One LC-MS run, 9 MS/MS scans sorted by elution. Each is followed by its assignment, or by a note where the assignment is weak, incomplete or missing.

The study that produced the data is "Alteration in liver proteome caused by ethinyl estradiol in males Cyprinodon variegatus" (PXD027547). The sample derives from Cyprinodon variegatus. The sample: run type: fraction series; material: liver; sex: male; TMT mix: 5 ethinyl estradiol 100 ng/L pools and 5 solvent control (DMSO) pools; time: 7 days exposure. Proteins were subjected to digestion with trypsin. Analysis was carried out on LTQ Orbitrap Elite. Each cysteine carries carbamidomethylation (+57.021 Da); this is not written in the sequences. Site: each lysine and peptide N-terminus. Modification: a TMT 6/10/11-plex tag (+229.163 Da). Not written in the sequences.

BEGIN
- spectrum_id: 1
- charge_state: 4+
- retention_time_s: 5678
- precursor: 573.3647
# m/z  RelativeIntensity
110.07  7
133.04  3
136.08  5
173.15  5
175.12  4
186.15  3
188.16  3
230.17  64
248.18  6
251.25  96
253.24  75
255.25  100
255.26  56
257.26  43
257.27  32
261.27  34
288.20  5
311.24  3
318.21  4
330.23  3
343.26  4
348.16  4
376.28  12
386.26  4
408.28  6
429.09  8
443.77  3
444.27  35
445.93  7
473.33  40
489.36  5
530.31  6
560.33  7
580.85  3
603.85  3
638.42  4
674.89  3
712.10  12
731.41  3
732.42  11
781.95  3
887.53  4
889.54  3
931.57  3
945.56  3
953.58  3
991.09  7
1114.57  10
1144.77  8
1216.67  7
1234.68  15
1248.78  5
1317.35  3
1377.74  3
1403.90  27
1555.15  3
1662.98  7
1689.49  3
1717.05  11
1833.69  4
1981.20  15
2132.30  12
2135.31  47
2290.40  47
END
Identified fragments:
Y immonium 136.08
intact tag 230.17
a1 330.23
y1 376.28
b4(2+) 444.27
y2 473.33
b4 887.53
b7-H2O 1216.67
b7 1234.68
y8 1403.90
Putative peptide: QGKDPYSILKPK
Confidence: 70%
Lower-ranked matches: something else, probability 30%

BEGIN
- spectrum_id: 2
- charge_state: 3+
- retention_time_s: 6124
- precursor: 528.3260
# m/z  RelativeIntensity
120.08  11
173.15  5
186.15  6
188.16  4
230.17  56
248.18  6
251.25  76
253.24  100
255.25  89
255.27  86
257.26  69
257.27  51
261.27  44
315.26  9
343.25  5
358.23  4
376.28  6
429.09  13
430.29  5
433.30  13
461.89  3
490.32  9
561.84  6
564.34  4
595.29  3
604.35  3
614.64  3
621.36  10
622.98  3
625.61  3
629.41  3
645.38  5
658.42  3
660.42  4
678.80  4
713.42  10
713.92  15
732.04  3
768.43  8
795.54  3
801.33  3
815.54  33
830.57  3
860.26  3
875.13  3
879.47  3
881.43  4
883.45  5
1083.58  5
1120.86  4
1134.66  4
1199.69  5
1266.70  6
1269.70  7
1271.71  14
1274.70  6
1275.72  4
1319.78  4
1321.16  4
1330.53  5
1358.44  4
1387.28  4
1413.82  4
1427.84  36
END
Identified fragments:
F immonium 120.08
intact tag 230.17
a1 315.26
b1 343.25
y1 376.28
y2 433.30
y3 564.34
b7(2+) 604.35
y4 621.36
y5 768.43
b3 815.54
y6 883.45
Putative peptide: LKDFGMGK
Confidence: 90%
Lower-ranked matches: n/a
Calculated mass: 1581.9521 Da; Error: +2.6 ppm; Residues whose order the peaks leave open: none

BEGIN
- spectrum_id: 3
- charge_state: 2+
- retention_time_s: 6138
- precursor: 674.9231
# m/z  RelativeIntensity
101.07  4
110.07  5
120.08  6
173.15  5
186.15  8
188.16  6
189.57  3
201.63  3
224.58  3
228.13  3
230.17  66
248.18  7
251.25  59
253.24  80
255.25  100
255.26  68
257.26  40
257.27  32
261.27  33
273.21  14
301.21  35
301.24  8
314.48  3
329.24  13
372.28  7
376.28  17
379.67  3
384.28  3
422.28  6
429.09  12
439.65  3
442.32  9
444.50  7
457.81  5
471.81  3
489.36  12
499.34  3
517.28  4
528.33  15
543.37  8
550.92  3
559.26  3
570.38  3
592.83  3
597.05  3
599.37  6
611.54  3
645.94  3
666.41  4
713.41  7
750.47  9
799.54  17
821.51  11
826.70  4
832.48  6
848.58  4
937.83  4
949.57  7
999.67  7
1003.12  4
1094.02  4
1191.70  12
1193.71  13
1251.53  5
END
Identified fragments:
Q immonium 101.07
F immonium 120.08
intact tag 230.17
a1 273.21
b1 301.21
a2 372.28
y1 376.28
y2 489.36
b3 528.33
b4 599.37
prec-NH3(2+) 666.41
b6 713.41
y5 750.47
y6 821.51
y7 949.57
Putative peptide: AVQAGGFLK
Confidence: 95%
Lower-ranked matches: n/a
Calculated mass: 1347.8280 Da; Error: +2.7 ppm; Residues whose order the peaks leave open: none

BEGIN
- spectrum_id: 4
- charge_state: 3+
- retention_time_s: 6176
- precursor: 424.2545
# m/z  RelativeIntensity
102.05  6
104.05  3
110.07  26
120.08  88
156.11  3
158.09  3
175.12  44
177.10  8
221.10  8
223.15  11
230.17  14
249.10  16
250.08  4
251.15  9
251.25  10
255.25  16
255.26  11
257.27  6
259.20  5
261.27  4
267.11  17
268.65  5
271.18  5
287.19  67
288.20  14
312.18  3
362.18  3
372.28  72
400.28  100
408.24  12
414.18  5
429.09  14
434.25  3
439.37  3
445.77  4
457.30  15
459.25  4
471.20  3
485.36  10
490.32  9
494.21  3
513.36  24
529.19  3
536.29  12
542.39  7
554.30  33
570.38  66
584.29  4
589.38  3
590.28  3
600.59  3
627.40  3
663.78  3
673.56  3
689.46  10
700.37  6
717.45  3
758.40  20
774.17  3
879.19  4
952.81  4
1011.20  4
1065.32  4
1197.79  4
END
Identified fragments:
E immonium 102.05
H immonium 110.07
F immonium 120.08
y1-NH3 158.09
y1 175.12
int(HL-CO) 223.15
intact tag 230.17
int(EH-H2O) 249.10
int(HL) 251.15
a1 259.20
int(EH) 267.11
y4-H2O(2+) 268.65
y2-NH3 271.18
b1 287.19
y2 288.20
a2 372.28
b2 400.28
y3-NH3 408.24
int(FEH) 414.18
int(GFEH) 471.20
a3 485.36
b3 513.36
y4-H2O 536.29
a4 542.39
y4 554.30
b4 570.38
a5 689.46
b5 717.45
y6 758.40
Putative peptide: GLLGFEHLR
Confidence: 95%
Lower-ranked matches: n/a
Calculated mass: 1269.7396 Da; Error: +1.6 ppm; Residues whose order the peaks leave open: E6-H7

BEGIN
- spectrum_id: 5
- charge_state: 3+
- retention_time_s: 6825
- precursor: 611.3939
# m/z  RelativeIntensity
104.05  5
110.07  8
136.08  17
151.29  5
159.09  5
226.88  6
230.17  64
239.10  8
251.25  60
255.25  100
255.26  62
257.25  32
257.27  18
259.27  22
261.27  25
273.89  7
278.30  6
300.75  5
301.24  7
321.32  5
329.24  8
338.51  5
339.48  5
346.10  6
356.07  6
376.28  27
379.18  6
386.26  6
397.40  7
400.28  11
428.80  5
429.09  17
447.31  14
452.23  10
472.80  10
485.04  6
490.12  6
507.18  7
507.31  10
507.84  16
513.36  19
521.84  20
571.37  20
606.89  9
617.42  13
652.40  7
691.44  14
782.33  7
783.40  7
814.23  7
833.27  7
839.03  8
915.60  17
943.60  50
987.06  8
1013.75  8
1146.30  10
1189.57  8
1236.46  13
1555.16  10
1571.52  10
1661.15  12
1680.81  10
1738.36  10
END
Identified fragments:
M immonium 104.05
intact tag 230.17
a1 301.24
b1 329.24
y1 376.28
y2 507.31
b5(2+) 521.84
b6(2+) 571.37
b7(2+) 606.89
y4 691.44
a4 915.60
b4 943.60
Putative peptide: VKQEVVAIMK
Confidence: 95%
Lower-ranked matches: n/a
Calculated mass: 1831.1574 Da; Error: +1.4 ppm; Residues whose order the peaks leave open: K2-E4

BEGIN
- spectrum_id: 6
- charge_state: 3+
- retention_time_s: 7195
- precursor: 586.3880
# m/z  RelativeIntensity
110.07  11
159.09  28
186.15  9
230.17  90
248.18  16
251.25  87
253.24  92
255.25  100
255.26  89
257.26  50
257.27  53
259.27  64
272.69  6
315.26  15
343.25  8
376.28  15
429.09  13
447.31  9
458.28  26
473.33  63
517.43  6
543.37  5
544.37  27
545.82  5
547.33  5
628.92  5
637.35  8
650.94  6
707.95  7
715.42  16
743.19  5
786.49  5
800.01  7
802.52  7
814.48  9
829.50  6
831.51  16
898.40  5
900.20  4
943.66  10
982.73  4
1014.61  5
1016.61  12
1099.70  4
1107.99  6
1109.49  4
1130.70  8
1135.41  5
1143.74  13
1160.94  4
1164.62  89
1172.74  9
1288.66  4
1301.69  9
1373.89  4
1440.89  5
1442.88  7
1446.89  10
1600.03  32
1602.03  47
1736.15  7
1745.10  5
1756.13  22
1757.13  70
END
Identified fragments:
intact tag 230.17
a1 315.26
b1 343.25
y1 376.28
b2 458.28
y2 473.33
a3 543.37
y9(2+) 707.95
b5 715.42
a6 786.49
b6 814.48
y4 943.66
Putative peptide: IDISGVKLPK
Confidence: 85%
Lower-ranked matches: something else, probability 15%
Calculated mass: 1756.1431 Da; Error: -0.5 ppm; Residues whose order the peaks leave open: I3-G5, K7-L8

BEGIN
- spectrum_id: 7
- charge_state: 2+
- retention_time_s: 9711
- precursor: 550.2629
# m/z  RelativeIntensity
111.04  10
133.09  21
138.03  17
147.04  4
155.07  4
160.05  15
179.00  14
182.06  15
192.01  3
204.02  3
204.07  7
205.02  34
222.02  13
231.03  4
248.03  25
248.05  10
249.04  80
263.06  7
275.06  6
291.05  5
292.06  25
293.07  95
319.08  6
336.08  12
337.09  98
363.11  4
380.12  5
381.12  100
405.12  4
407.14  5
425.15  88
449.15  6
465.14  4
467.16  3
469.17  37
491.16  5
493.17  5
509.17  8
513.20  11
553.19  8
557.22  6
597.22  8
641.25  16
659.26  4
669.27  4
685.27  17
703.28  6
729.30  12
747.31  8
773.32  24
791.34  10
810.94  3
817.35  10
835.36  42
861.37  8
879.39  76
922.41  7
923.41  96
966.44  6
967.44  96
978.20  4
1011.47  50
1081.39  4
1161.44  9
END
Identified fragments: -
Putative peptide: none found

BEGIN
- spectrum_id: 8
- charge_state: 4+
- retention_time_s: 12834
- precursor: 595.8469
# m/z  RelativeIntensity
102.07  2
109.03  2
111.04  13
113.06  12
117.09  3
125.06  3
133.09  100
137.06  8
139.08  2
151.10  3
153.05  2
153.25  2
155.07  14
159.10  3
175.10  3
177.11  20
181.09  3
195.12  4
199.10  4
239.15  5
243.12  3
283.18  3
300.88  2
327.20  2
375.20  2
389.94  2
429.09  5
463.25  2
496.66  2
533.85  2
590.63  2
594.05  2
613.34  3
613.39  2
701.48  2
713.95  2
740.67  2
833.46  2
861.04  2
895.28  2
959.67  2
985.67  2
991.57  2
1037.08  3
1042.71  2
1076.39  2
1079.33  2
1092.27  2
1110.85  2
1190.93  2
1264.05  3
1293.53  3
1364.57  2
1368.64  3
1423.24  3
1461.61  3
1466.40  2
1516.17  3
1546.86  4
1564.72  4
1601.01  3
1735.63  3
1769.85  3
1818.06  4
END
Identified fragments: -
Putative peptide: unidentified

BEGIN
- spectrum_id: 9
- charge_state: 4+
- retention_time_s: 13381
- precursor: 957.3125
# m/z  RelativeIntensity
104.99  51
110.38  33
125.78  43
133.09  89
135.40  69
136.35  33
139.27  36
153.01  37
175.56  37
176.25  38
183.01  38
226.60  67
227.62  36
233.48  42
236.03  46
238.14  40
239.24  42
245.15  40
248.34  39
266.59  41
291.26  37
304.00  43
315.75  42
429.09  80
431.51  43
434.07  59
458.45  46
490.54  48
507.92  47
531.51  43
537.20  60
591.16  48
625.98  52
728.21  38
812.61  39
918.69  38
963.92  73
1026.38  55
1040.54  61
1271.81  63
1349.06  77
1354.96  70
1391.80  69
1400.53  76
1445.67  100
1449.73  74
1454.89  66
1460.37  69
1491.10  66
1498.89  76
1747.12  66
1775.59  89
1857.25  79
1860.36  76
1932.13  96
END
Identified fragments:
y23(2+) 1454.89
y12 1747.12
Putative peptide: SGSSLEQLLVNGNPTQPQAQVLPPPLPTKK
Confidence: 55%
Lower-ranked matches: TCLTSTLTETLSLRNFFLISLLEKLLIAR at M+1, probability 10%; something else, probability 35%
Different peptides fit this precursor.